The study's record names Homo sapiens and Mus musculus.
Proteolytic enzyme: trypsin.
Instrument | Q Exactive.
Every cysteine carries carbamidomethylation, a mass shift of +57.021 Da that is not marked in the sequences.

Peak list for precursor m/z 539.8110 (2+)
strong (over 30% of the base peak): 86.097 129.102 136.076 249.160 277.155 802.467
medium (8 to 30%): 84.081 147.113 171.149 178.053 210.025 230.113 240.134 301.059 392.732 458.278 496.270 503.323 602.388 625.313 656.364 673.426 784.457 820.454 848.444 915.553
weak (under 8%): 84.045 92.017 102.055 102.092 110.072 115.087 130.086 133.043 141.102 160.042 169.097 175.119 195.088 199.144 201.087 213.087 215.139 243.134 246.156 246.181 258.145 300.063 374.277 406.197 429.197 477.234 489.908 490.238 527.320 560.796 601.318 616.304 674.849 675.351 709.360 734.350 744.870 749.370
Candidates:
1. YLEAVEKVK	0.99
Chemical formula: C50H83N11O15 | Theoretical neutral mass: 1077.6070 Da | Precursor error: +0.4 ppm | Order not shown by the fragments: none
Annotated peaks: a2 (249.16); imm. Y (136.08); y7 (802.47); imm. L/I (86.10); b2 (277.16); y1-H2O (129.10); y6 (673.43); imm. K-NH3 (84.08); y8 (915.55); y1 (147.11); y7-H2O++ (392.73); EK-H2O internal (240.13); y5 (602.39); y7-H2O (784.46); y8++ (458.28); y4 (503.32); y3 (374.28); b3 (406.20); LE internal (243.13); EK internal (258.15); y1-NH3 (130.09); imm. E (102.06); imm. E-H2O (84.05); y2 (246.18); EAVE internal (429.20); b4 (477.23); EA internal (201.09); LE-CO internal (215.14)